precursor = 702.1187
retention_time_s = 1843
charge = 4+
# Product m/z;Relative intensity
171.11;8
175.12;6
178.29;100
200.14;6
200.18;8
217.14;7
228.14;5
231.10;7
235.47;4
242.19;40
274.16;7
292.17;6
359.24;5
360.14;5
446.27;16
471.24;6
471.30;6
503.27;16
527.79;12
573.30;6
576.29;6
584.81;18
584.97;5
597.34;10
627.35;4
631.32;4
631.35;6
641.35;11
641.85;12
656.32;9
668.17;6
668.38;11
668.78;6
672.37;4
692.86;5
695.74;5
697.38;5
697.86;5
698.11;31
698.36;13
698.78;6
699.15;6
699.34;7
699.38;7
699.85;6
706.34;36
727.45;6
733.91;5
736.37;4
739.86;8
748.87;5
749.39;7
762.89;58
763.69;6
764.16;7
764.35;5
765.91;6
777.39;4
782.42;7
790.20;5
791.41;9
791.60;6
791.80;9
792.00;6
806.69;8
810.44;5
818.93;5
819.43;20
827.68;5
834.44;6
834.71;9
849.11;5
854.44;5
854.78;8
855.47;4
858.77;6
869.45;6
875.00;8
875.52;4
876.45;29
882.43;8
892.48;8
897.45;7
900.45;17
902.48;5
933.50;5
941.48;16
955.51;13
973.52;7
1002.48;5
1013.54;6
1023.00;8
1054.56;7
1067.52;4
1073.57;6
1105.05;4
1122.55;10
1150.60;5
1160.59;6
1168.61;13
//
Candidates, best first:
#1 MLNKPVEELNIITC[+57.0215]HLGN[-17.0265]GGSVSAIR [25%]
#2 other [75%]
Neutral mass: 2804.446 Da
Peak labels: 175.12 y1, 217.14 a2, 359.24 y3, 446.27 y4, 471.24 b8(2+), 527.79 b9(2+), 576.29 b10-NH3(2+), 584.81 b10(2+), 641.35 b11(2+), 641.85 b11(2+) iso1, 672.37 y7-NH3, 697.86 prec-NH3(4+), 706.34 y14(2+), 762.89 y15(2+), 819.43 y16(2+), 854.44 y24(3+), 854.78 y24(3+) iso1, 876.45 y17(2+), 900.45 y10, 941.48 b8, 1013.54 y11, 1054.56 b9, 1122.55 b21-NH3(2+), 1150.60 y12, 1168.61 b10

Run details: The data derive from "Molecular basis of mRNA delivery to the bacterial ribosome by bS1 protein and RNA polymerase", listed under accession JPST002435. Taxon: Escherichia coli. Sample conditions: fraction: peptide SEC fraction 6. Enzyme used for proteolysis: trypsin. Spectra from Orbitrap Fusion Lumos, fragmentation method HCD.